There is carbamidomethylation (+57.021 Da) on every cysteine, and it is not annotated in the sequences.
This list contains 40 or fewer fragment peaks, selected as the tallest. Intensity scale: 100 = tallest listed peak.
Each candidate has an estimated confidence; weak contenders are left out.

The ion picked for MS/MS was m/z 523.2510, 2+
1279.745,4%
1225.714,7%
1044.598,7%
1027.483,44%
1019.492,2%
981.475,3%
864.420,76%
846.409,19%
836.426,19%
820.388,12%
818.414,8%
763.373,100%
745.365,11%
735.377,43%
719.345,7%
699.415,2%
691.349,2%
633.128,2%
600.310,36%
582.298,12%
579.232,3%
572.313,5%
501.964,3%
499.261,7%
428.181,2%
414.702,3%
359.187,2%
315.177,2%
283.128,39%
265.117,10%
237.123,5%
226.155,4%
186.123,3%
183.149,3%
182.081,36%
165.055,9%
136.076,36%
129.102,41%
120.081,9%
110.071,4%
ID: SRAPSTYTY
Match probability: 0.99
Competing matches: n/a
Monoisotopic mass: 1044.4876 Da
Error: -0.2 ppm
Backbone bonds with an ion: 5 of 8
Organism: Homo sapiens
Order taken from the database: S1-A3, P4-S5
Assigned peaks:
1279.745,4% = ?
1225.714,7% = ?
1044.598,7% = ?
1027.483,44% = ?
1019.492,2% = ?
981.475,3% = ?
864.420,76% = b8
846.409,19% = b8-H2O
836.426,19% = a8
820.388,12% = ?
818.414,8% = ?
763.373,100% = b7
745.365,11% = b7-H2O
735.377,43% = a7
719.345,7% = ?
699.415,2% = ?
691.349,2% = ?
633.128,2% = ?
600.310,36% = b6
582.298,12% = b6-H2O
579.232,3% = ?
572.313,5% = a6
501.964,3% = ?
499.261,7% = b5
428.181,2% = y3-H2O
414.702,3% = ?
359.187,2% = ?
315.177,2% = b3
283.128,39% = y2
265.117,10% = y2-H2O
237.123,5% = ?
226.155,4% = ?
186.123,3% = ?
183.149,3% = ?
182.081,36% = y1
165.055,9% = ?
136.076,36% = imm Y
129.102,41% = ?
120.081,9% = ?
110.071,4% = ?

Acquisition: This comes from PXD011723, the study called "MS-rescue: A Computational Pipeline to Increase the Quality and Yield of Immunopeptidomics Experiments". The sample was obtained from Homo sapiens. Immunopeptidomics of the Jurkat T-cell leukemia line, in which HLA class I peptides were isolated after cell lysis with different detergents at concentrations above or below their critical micelle concentration. The data serve to test a computational pipeline that refines peptide-spectrum assignment using the HLA allele binding specificities of the cell line. Sample details: strain: Jurkat; material: cells; health: T-cell acute lymphoblastic leukemia; treatment: lysis with Triton X-100; dose: 0.113% (w/v); detergent concentration: high relative to critical micelle concentration; extract: HLA class I immunoprecipitation (W6/32); fraction: pooled odd fractions. Protease treatment was omitted before the peptides were measured. Instrument for these spectra: Orbitrap Fusion Lumos.